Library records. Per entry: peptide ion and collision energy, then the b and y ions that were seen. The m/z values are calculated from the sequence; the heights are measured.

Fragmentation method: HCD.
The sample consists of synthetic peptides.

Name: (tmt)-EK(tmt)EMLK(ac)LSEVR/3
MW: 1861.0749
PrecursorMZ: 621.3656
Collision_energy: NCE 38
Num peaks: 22
175.1190 54 y1
274.1874 100 y2
358.7390 8 b2++
359.2128 11 b1
403.2299 3 y3
423.2603 33 b3++
488.7805 25 b4++
490.2620 12 y4
545.3226 20 b5++
603.3461 14 y5
630.3753 64 b6++
686.9174 19 b7++
730.4333 14 b8++
752.4420 7 y10++
773.4516 15 y6
794.9547 15 b9++
886.5356 8 y7
976.5538 3 b4
1017.5761 7 y8
1089.6378 4 b5
1146.6188 3 y9
1259.7434 2 b6

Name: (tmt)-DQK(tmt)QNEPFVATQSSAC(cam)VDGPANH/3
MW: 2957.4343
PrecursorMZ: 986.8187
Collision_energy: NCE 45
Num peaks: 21
156.0768 100 y1
270.1197 35 y2
345.1971 56 b1
415.7604 13 b3++
438.2096 11 y4
473.2557 15 b2
479.7897 15 b4++
495.2310 15 y5
536.8112 37 b5++
601.3325 56 b6++
610.2579 3 y6
649.8589 30 b7++
723.3931 27 b8++
772.9273 10 b9++
808.4459 6 b10++
830.5136 6 b3
958.5722 4 b4
1045.5496 3 b15++
1072.6151 7 b5
1201.6577 7 b6
1298.7104 1 b7

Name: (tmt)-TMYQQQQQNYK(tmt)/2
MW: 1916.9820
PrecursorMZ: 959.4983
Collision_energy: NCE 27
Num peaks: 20
331.2179 41 b1
376.2757 92 y1
462.2584 65 b2
539.3391 50 y2
625.3217 65 b3
653.3820 63 y3
753.3802 80 b4
781.4406 53 y4
881.4388 100 b5
909.4991 59 y5
1009.4974 48 b6
1037.5577 49 y6
1137.5560 49 b7
1165.6163 45 y7
1265.6146 29 b8
1293.6749 33 y8
1379.6575 24 b9
1456.7382 37 y9
1542.7208 26 b10
1587.7787 19 y10

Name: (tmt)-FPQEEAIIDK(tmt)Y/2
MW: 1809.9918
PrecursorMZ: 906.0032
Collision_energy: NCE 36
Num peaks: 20
377.2386 82 b1
474.2914 5 b2
539.3391 100 y2
602.3500 11 b3
654.3660 37 y3
717.8875 4 y10++
731.3926 13 b4
767.4501 45 y4
815.4662 8 b10++
860.4351 29 b5
880.5341 21 y5
931.4723 33 b6
951.5712 23 y6
1044.5563 21 b7
1080.6139 17 y7
1157.6404 11 b8
1209.6565 14 y8
1272.6674 28 b9
1337.7150 3 y9
1434.7678 56 y10

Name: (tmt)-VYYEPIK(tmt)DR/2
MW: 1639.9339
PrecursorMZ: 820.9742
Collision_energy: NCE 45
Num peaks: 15
175.1190 78 y1
290.1459 9 y2
329.2386 100 b1
429.2740 2 y5++
492.3019 61 b2
647.4038 6 y3
655.3653 27 b3
760.4879 2 y4
784.4079 24 b4
857.5406 43 y5
881.4606 7 b5
986.5832 4 y6
994.5447 4 b6
1149.6465 5 y7
1312.7098 14 y8

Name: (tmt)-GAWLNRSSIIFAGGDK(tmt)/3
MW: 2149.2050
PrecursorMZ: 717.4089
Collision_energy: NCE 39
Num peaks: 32
120.0811 22 immonium F
287.1917 10 b1
338.6950 1 y5++
358.2288 20 b2
376.2757 100 y1
464.2717 14 b6++
491.3027 7 y2
507.7878 5 b7++
544.3081 22 b3
548.3242 13 y3
551.3038 18 b8++
605.3456 50 y4
607.8458 27 b9++
657.3922 22 b4
664.3878 31 b10++
676.3827 44 y5
690.3959 5 y11++
737.9221 19 b11++
771.4351 11 b5
773.4406 12 b12++
801.9514 7 b13++
803.9594 3 y13++
823.4511 37 y6
830.4620 5 b14++
887.9755 22 b15++
896.9990 14 y14++
932.5176 4 y15++
936.5352 10 y7
1136.6512 3 y9
1214.6843 3 b9
1223.6833 3 y10
1327.7684 2 b10

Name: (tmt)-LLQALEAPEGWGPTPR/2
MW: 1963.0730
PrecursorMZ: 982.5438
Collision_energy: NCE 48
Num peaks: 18
175.1190 12 y1
272.1717 20 y2
343.2543 100 b1
456.3383 48 b2
470.2722 5 y4
527.2936 7 y5
584.3969 47 b3
655.4340 30 b4
713.3729 3 y6
768.5181 11 b5
770.3944 13 y7
897.5607 12 b6
968.5978 4 b7
996.4897 5 y9
1067.5269 6 y10
1196.5695 2 y11
1309.6536 2 y12
1380.6907 1 y13

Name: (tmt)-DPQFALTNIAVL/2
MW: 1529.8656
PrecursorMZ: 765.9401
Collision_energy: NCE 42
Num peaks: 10
132.1019 1 y1
231.1703 5 y2
345.1971 42 b1
442.2499 4 b2
570.3085 97 b3
717.3769 66 b4
788.4140 100 b5
901.4981 23 b6
1002.5458 7 b7
1116.5887 16 b8

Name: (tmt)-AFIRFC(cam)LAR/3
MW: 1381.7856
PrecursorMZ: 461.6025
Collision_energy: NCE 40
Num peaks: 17
175.1190 96 y1
246.1561 16 y2
260.1390 2 y4++
301.2073 60 b1
359.2401 41 y3
411.7238 3 y6++
432.7683 7 b5++
448.2757 100 b2
468.2658 7 y7++
512.7836 23 b6++
519.2708 39 y4
541.8000 8 y8++
561.3598 23 b3
569.3257 7 b7++
604.8442 7 b8++
666.3392 54 y5
1024.5599 8 b6

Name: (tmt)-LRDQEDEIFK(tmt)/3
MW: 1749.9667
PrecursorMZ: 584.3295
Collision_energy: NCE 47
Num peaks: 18
250.1813 13 b2++
307.6948 40 b3++
343.2543 26 b1
371.7241 6 b4++
376.2757 81 y1
436.2454 18 b5++
493.7589 100 b6++
499.3554 9 b2
523.3442 90 y2
558.2802 28 b7++
614.3823 31 b3
614.8222 2 b8++
636.4282 15 y3
765.4708 9 y4
871.4835 6 b5
880.4977 2 y5
986.5104 35 b6
1115.5530 14 b7

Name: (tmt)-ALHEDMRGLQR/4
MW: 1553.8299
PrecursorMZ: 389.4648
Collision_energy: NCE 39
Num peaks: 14
175.1190 26 y1
276.1788 13 b3++
301.2073 100 b1
303.1775 10 y2
315.1957 4 y5++
340.7001 5 b4++
380.7160 86 y6++
398.2136 22 b5++
414.2914 79 b2
438.2294 12 y7++
473.2831 23 y4
502.7507 17 y8++
551.3503 4 b3
571.2802 4 y9++

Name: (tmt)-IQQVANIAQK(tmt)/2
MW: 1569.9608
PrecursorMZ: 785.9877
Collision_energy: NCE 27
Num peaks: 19
343.2543 100 b1
376.2757 77 y1
471.3128 51 b2
504.3343 46 y2
575.3714 71 y3
599.3714 57 b3
614.8642 3 y9++
688.4555 21 y4
698.4398 63 b4
769.4769 32 b5
802.4984 37 y5
873.5355 71 y6
883.5199 42 b6
972.6039 42 y7
996.6039 43 b7
1067.6411 32 b8
1100.6625 27 y8
1195.6996 20 b9
1228.7211 50 y9

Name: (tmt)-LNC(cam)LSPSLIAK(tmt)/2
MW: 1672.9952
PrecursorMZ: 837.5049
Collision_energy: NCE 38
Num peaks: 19
343.2543 60 b1
376.2757 93 y1
447.3128 100 y2
457.2972 45 b2
560.3969 42 y3
617.3278 69 b3
673.4810 17 y4
730.4119 60 b4
760.5130 7 y5
817.4440 81 b5
857.5658 86 y6
944.5978 39 y7
1001.5287 22 b7
1057.6819 9 y8
1114.6128 17 b8
1217.7125 3 y9
1227.6969 13 b9
1298.7340 4 b10
1331.7555 6 y10

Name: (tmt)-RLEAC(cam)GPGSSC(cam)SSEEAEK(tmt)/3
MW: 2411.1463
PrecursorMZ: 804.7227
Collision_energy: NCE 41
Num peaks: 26
193.6393 9 b1++
314.7026 21 b3++
376.2757 99 y1
386.2713 26 b1
430.2365 16 b5++
458.7473 24 b6++
505.3183 61 y2
507.2736 17 b7++
535.7844 37 b8++
576.3555 100 y3
579.3004 35 b9++
622.8164 22 b10++
628.3979 33 b3
699.4351 13 b4
702.8317 15 b11++
705.3980 54 y4
746.3477 14 b12++
789.8637 9 b13++
834.4406 28 y5
854.3850 12 b14++
859.4658 10 b5
916.4872 27 b6
918.9063 8 b15++
921.4727 32 y6
1008.5047 30 y7
1255.5674 7 y9